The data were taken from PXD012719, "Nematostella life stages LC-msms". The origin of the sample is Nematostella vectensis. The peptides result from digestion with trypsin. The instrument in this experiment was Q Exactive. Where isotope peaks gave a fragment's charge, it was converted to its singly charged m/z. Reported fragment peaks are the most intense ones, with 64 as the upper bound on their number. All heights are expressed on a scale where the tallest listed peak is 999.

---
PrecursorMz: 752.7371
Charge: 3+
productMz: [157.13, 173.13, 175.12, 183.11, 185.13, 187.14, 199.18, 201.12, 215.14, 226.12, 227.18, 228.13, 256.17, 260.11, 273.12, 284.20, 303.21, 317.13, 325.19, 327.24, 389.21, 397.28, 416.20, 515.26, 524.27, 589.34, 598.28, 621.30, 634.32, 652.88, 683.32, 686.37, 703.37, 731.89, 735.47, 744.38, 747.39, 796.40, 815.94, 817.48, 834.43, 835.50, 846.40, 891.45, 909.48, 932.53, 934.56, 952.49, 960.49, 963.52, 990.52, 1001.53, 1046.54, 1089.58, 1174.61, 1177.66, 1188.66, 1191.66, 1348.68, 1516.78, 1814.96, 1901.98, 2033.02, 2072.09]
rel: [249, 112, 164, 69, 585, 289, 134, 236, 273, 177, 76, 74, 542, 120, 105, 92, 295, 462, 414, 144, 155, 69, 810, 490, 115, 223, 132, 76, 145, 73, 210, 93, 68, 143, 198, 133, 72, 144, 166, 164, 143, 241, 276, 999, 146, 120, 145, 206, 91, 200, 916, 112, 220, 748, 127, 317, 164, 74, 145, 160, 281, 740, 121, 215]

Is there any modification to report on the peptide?
No.

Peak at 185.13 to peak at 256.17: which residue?
The two peaks differ by 71.04; this matches alanine (A), residue mass 71.04.

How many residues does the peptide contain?
A total of 21 residues.

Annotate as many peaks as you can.
389.21 [y4], 683.32 [y6 +YM], 796.40 [y7 +I], 909.48 [y8 +I], 1046.54 [y9 +H], 1174.61 [y10 +Q], 1516.78 [y13 +TQL], 1814.96 [y16 +GQL], 1901.98 [y17 +S], 2072.09 [y19 +AV], 185.13 [b2 +LA], 256.17 [b3 +A], 201.12 [y2-NH3], 515.26 [y9-NH3++], 157.13 [a2], 273.12 [SGQ internal]

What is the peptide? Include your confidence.
LAAVSGQLTQLQHIIYMGNAK
Chance of being right: 0.90

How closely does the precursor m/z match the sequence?
With a calculated m/z of 752.7438, the error comes to -8.9 ppm.